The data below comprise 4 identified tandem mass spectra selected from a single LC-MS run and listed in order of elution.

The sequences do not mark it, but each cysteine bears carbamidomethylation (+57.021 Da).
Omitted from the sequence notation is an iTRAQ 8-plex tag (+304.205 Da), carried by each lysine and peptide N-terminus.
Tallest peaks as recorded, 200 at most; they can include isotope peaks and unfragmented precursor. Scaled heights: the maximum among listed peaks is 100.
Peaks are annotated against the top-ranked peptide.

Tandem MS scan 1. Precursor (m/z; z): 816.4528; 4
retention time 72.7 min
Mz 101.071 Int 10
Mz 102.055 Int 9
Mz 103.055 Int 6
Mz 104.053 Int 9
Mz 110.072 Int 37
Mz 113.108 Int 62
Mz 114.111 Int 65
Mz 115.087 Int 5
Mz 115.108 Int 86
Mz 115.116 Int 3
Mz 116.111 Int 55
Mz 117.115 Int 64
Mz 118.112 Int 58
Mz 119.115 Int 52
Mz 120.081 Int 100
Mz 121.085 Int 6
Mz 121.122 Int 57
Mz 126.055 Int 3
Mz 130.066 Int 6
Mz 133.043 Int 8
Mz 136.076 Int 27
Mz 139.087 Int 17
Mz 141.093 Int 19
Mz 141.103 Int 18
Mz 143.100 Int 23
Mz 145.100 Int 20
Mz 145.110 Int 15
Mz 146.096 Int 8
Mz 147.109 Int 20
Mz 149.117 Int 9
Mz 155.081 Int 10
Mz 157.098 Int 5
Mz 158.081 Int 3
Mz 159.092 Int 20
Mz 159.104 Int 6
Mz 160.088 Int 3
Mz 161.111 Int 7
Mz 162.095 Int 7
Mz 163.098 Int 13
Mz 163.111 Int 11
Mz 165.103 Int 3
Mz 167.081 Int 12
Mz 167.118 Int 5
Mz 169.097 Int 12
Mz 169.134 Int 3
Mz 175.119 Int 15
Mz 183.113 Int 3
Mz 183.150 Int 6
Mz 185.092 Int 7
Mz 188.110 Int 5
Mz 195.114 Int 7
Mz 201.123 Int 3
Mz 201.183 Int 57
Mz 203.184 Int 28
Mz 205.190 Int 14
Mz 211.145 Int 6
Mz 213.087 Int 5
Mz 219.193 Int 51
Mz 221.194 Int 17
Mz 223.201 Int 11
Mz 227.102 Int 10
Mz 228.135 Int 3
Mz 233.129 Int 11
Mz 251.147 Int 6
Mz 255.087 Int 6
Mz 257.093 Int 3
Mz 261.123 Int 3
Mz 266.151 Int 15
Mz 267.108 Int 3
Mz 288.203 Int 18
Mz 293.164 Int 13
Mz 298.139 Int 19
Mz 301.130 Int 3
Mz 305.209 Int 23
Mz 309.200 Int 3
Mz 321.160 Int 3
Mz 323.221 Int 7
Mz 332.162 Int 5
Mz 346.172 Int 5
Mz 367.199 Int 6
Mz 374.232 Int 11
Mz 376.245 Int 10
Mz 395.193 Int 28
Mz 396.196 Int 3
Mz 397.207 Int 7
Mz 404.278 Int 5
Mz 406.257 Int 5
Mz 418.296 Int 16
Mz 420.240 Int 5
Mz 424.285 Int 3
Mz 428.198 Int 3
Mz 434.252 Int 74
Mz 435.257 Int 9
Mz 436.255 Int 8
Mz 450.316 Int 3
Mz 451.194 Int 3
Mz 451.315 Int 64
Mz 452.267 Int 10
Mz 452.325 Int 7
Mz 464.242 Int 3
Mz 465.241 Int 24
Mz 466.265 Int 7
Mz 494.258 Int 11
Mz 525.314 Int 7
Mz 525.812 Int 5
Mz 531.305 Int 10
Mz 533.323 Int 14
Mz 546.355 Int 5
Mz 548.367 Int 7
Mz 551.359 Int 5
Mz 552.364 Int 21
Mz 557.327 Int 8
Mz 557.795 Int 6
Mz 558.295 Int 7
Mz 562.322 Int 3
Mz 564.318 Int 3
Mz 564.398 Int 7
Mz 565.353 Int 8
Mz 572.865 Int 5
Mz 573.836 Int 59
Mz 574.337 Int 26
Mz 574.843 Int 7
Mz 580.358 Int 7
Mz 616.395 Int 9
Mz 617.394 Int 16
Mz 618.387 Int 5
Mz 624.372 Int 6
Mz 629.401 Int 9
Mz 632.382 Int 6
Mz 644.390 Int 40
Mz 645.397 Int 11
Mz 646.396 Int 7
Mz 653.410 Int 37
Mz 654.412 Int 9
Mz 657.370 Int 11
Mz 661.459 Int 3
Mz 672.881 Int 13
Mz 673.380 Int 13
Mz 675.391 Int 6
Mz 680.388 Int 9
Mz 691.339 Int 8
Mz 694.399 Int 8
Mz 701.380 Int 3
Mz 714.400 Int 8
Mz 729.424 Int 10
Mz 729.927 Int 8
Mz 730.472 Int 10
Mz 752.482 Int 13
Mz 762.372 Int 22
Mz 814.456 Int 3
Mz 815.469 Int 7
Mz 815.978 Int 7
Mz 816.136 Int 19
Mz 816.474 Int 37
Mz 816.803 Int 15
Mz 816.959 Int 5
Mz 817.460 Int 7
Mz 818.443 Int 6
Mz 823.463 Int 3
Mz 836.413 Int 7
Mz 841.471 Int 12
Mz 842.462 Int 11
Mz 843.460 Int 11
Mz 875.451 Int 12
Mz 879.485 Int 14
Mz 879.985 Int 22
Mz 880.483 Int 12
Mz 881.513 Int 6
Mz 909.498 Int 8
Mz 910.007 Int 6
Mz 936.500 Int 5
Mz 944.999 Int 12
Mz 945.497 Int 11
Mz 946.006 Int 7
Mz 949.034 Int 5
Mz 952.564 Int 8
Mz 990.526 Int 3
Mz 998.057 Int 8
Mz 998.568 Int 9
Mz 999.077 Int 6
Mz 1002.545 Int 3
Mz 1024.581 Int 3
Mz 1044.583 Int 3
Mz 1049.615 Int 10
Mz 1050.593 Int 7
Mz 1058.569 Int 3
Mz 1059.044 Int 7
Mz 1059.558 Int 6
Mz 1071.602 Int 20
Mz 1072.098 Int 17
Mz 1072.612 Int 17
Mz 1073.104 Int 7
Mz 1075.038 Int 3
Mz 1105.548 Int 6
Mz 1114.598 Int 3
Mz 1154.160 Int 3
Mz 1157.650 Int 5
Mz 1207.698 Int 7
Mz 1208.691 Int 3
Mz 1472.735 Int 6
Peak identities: y1 (451.315); y2 (552.364); y3 (653.410); y4 (752.482); y5 (881.513); y6 (952.564); y7 (1049.615); y7++ (525.314); y8++ (573.836); b1 (434.252); b2 (531.305); b3 (644.390); b8 (1207.698); b9++ (672.881); b10++ (729.424); b12++ (879.485); b13++ (944.999); b15++ (1058.569); b13-NH3++ (936.500); a1 (406.257); a3 (616.395); internal PPA (266.151); internal PAE (298.139); internal PPAE (395.193); internal PAEV (397.207); internal PPIQ (436.255); internal PPAEV (494.258); internal PLPPIQ (646.396); imm(Q) (101.071); imm(E) (102.055); imm(M) (104.053); imm(H) (110.072); imm(W) (159.092); tag reporter (113.108); tag reporter (114.111); tag reporter (115.108); tag reporter (115.116); tag reporter (116.111); tag reporter (117.115); tag reporter (118.112); tag reporter (119.115); tag reporter (121.122); internal PPAE isotope (396.196); b1 isotope (435.257); y7++ isotope (525.812); y8++ isotope (574.337); y8++ 2nd isotope (574.843); a3 isotope (617.394); b3 isotope (645.397); y3 isotope (654.412); b9++ isotope (673.380); b10++ isotope (729.927); b12++ isotope (879.985); b12++ 2nd isotope (880.483); b13++ isotope (945.497); b13++ 2nd isotope (946.006); b8 isotope (1208.691)
Interpretation: EPLPPIQQHIWNMLNPPAEVTTK selected as M+1
Probability correct: 95%

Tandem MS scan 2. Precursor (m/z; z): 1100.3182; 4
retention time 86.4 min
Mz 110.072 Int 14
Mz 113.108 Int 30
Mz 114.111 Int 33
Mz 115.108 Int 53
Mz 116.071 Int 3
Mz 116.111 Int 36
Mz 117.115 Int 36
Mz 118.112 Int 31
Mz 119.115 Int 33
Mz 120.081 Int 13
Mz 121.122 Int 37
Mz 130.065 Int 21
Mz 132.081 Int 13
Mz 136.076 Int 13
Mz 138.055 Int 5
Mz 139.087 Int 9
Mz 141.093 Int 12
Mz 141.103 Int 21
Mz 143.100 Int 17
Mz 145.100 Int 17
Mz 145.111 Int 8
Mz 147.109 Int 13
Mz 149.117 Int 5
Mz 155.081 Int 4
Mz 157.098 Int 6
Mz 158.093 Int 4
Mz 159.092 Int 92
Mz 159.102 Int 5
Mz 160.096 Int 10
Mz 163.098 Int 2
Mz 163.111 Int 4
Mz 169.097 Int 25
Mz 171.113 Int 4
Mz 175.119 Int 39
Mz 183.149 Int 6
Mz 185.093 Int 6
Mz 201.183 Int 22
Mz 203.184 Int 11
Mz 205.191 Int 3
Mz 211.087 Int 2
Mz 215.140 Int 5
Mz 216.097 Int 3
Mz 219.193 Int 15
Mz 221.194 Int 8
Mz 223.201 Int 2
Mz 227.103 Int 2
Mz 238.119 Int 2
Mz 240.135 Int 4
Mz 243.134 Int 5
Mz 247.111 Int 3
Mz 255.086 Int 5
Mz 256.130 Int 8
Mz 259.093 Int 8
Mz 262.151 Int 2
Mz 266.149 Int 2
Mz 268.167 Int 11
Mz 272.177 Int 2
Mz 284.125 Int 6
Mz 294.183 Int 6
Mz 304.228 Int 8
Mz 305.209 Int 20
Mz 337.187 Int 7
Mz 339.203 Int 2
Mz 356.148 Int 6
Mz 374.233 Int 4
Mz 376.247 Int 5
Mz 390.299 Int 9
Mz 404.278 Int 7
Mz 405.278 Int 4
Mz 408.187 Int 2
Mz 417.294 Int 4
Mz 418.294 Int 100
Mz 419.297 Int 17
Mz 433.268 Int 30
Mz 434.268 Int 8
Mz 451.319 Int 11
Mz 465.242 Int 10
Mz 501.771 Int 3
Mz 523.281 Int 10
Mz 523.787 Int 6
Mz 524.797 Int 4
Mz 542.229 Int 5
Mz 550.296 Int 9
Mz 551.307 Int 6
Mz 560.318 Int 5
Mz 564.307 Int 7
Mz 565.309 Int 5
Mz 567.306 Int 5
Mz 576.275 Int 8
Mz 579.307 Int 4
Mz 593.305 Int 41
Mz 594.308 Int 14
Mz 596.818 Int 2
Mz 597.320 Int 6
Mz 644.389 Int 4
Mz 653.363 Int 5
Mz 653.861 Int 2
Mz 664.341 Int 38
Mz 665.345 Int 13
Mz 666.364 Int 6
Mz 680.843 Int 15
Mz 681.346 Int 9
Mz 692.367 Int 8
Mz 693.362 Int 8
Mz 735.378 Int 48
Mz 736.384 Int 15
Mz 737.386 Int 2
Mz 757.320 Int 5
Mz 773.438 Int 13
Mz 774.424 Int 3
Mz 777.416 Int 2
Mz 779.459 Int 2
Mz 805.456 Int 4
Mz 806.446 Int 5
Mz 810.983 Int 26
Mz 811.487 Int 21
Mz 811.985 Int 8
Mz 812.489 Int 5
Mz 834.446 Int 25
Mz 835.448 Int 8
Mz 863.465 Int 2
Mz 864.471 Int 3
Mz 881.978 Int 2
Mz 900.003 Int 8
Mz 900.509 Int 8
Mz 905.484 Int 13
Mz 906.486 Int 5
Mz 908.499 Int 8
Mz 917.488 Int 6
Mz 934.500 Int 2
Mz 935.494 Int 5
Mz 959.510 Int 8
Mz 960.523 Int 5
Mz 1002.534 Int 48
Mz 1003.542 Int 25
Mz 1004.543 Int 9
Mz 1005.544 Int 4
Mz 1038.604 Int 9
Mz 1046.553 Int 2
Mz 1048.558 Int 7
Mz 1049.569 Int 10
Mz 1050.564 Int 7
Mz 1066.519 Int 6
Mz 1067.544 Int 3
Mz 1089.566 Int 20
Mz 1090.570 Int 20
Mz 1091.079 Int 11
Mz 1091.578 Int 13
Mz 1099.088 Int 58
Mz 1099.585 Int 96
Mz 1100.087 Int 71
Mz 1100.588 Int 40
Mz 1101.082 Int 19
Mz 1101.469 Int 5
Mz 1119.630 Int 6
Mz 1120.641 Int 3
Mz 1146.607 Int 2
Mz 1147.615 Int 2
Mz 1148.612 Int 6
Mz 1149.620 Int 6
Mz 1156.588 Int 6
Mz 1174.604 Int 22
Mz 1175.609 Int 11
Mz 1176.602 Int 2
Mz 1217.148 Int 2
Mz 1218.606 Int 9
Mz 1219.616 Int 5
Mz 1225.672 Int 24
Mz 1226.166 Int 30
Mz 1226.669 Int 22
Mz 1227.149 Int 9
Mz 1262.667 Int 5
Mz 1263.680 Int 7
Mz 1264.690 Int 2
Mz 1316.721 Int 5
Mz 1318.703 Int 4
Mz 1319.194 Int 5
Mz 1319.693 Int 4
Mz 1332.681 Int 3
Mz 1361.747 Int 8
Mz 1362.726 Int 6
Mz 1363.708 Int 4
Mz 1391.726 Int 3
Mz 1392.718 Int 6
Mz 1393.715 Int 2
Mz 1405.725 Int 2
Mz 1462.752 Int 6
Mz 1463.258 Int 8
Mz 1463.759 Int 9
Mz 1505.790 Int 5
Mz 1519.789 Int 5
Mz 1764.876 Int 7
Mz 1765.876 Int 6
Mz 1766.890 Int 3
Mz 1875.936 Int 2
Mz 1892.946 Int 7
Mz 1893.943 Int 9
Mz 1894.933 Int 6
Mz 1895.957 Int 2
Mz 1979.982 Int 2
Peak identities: y1 (175.119); y2 (262.151); y5 (593.305); y6 (664.341); y7 (735.378); y8 (834.446); y9 (905.484); y10 (1002.534); y10++ (501.771); y11 (1089.566); y12 (1218.606); y22++ (1148.612); y24++ (1225.672); y25++ (1318.703); y27++ (1405.725); b1 (418.294); b3 (644.389); b4 (773.438); b5 (959.510); b6 (1046.553); b7 (1174.604); b23++ (1462.752); y1-NH3 (158.093); y3-NH3 (408.187); y5-NH3 (576.275); y14-NH3++ (693.362); y18-H2O++ (881.978); y24-NH3++ (1217.148); b7-H2O (1156.588); a1 (390.299); a7 (1146.607); internal PA-CO (141.103); internal PG (155.081); internal SP-CO (157.098); internal PA (169.097); internal LG (171.113); internal SP (185.093); internal IE-CO (215.140); internal SQ (216.097); internal PE (227.103); internal SPA-H2O (238.119); internal PAA (240.135); internal IE (243.134); internal SPA (256.130); internal EE (259.093); internal PPA (266.149); internal PAV (268.167); internal PPAA (337.187); internal PAVA (339.203); internal PEE (356.148); internal PEEW (542.229); internal PEEWSQ (757.320); imm(Y) (136.076); imm(W) (159.092); tag reporter (113.108); tag reporter (114.111); tag reporter (115.108); tag reporter (116.111); tag reporter (117.115); tag reporter (118.112); tag reporter (119.115); tag reporter (121.122); imm(W) isotope (160.096); b1 isotope (419.297); y5 isotope (594.308); y6 isotope (665.345); y7 isotope (736.384); y7 2nd isotope (737.386); y8 isotope (835.448); y9 isotope (906.486); y10 isotope (1003.542); y10 2nd isotope (1004.543); y10 3rd isotope (1005.544); y11 isotope (1090.570); y11 2nd isotope (1091.578); a7 isotope (1147.615); b7 isotope (1175.609); y12 isotope (1219.616); y24++ isotope (1226.166); y24++ 2nd isotope (1226.669); y25++ isotope (1319.194); y25++ 2nd isotope (1319.693); b23++ isotope (1463.258); b23++ 2nd isotope (1463.759)
Interpretation: LPEEWSQWLGGSSWPGYVRPLPPAAIESPAVAAPAYSR selected as M+1
Probability correct: 99%

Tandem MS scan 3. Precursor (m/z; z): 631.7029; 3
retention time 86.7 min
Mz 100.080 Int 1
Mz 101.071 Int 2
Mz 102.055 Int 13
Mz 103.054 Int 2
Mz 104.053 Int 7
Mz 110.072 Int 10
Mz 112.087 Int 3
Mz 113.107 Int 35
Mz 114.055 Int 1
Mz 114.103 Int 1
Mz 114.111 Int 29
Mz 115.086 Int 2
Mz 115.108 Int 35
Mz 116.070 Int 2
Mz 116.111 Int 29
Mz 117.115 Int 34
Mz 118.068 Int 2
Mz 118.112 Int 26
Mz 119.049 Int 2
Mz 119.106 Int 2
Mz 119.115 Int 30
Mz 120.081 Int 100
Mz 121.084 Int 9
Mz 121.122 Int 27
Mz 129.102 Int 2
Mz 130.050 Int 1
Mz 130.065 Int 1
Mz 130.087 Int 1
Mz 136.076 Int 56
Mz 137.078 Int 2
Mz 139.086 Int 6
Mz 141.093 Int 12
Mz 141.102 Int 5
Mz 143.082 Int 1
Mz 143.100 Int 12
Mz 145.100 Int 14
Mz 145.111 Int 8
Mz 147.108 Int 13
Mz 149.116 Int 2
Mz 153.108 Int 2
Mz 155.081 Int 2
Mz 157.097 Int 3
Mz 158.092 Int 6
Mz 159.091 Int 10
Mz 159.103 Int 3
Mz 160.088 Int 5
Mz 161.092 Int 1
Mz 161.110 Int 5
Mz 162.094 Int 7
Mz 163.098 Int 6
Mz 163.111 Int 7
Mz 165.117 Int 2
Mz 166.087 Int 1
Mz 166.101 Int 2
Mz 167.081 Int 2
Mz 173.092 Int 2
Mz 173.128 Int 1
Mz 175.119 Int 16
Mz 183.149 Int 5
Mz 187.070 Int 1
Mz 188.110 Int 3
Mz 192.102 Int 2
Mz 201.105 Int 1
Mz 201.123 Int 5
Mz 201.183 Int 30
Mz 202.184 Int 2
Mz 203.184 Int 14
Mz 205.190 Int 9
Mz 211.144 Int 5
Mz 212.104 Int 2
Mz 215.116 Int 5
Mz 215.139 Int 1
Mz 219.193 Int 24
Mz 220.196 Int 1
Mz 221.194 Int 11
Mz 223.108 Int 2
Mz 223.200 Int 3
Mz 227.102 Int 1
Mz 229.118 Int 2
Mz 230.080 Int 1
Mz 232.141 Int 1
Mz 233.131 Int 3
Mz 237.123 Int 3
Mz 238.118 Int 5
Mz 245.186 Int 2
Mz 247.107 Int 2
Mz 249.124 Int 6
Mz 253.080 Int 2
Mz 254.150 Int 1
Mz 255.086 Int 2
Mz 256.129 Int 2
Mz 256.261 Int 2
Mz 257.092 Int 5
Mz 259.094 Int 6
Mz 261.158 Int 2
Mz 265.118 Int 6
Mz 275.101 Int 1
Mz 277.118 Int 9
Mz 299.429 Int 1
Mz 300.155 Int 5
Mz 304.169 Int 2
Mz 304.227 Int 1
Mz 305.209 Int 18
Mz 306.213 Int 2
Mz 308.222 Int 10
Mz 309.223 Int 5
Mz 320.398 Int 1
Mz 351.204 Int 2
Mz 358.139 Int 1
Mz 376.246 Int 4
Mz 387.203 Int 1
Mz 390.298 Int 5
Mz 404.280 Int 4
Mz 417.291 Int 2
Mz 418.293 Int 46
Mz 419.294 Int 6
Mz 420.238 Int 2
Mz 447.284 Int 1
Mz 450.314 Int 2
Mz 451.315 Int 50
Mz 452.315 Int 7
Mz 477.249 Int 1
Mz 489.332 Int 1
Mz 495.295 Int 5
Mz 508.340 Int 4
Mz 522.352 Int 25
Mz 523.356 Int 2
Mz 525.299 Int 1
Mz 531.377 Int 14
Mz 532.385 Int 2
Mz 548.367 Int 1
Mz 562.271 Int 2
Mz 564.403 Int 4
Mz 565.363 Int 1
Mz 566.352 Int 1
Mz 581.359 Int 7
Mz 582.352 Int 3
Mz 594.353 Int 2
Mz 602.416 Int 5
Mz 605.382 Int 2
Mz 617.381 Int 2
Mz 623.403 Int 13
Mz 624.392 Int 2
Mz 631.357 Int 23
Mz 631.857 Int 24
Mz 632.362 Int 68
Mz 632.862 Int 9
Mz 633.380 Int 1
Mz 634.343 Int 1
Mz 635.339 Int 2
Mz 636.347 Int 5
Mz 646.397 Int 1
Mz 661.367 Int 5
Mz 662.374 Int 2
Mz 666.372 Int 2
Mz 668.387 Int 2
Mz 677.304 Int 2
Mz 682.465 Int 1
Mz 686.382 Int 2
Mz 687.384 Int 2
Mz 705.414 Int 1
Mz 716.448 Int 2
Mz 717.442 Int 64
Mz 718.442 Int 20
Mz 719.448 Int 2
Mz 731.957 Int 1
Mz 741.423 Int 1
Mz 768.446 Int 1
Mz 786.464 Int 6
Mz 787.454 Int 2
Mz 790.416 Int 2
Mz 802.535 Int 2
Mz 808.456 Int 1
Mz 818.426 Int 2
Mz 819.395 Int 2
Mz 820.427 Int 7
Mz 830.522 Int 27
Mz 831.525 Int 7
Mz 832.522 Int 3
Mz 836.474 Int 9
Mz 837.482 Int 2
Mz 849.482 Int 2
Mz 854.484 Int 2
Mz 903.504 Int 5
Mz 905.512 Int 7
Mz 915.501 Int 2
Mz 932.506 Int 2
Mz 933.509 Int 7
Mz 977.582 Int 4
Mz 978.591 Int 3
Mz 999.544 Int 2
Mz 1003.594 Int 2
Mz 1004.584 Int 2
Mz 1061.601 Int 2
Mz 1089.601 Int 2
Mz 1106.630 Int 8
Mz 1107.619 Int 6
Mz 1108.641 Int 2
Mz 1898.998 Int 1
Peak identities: y1 (451.315); y2 (522.352); y3 (623.403); y4 (786.464); y5 (915.501); b1 (418.293); b2 (531.377); b3 (602.416); b4 (717.442); b5 (830.522); b6 (977.582); b7 (1106.630); y3-H2O (605.382); y4-H2O (768.446); a1 (390.298); internal IAD (300.155); imm(E) (102.055); imm(Y) (136.076); whole tag (305.209); tag reporter (113.107); tag reporter (114.103); tag reporter (114.111); tag reporter (115.108); tag reporter (116.111); tag reporter (117.115); tag reporter (118.112); tag reporter (119.106); tag reporter (119.115); tag reporter (121.122); imm(Y) isotope (137.078); whole tag isotope (306.213); b1 isotope (419.294); y1 isotope (452.315); y2 isotope (523.356); b2 isotope (532.385); b4 isotope (718.442); b4 2nd isotope (719.448); b5 isotope (831.525); b5 2nd isotope (832.522); b6 isotope (978.591)
Interpretation: IIADIFEYTAK selected as M+1
Probability correct: 99%

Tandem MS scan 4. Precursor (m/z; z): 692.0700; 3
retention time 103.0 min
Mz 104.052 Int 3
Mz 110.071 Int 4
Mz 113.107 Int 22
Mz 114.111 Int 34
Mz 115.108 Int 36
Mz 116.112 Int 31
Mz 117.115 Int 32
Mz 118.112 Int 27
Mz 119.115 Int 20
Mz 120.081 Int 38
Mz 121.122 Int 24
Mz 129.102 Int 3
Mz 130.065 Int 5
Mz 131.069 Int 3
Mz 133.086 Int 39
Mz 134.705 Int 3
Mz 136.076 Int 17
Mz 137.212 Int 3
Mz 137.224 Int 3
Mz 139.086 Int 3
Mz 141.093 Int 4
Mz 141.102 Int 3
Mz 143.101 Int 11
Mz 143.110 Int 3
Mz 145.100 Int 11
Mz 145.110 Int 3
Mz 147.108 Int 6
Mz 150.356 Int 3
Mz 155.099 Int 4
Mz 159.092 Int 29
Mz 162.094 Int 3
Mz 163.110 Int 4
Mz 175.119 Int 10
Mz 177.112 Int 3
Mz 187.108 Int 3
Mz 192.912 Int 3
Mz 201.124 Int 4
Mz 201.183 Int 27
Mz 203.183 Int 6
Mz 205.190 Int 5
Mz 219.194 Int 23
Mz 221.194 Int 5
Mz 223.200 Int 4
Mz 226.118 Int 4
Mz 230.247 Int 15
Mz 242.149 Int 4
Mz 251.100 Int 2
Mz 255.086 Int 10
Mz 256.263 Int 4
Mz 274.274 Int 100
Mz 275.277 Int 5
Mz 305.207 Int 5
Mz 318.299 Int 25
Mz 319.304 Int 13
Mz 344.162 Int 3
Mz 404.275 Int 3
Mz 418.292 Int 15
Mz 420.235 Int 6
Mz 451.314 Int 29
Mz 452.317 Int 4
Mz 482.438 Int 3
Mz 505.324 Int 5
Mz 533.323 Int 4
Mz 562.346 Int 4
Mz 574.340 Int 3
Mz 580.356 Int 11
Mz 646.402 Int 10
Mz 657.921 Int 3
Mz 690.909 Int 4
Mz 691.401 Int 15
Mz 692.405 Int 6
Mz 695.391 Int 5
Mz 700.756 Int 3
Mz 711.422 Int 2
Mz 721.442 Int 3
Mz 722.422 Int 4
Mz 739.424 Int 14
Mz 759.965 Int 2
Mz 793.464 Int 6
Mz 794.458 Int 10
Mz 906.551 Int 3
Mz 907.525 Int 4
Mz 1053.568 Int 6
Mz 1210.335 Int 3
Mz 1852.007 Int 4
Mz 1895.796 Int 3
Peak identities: y1 (451.314); y2 (580.356); y3 (695.391); y4 (794.458); y5 (907.525); b1 (418.292); b2 (505.324); b4 (739.424); b6 (1053.568); y2-H2O (562.346); b3-H2O (574.340); imm(W) (159.092); whole tag (305.207); tag reporter (113.107); tag reporter (114.111); tag reporter (115.108); tag reporter (116.112); tag reporter (117.115); tag reporter (118.112); tag reporter (119.115); tag reporter (121.122); y1 isotope (452.317)
Interpretation: LSSFWQLIVDEK selected as M+1
Probability correct: 99%

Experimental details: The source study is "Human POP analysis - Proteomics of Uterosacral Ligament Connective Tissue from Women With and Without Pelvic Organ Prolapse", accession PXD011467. Sample: Homo sapiens. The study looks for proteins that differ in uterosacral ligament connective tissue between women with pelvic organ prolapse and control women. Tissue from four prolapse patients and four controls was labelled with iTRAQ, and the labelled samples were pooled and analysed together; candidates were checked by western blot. Experimental condition: material: uterosacral ligament connective tissue. Digestion was done with trypsin. The mass spectrometer was Q Exactive.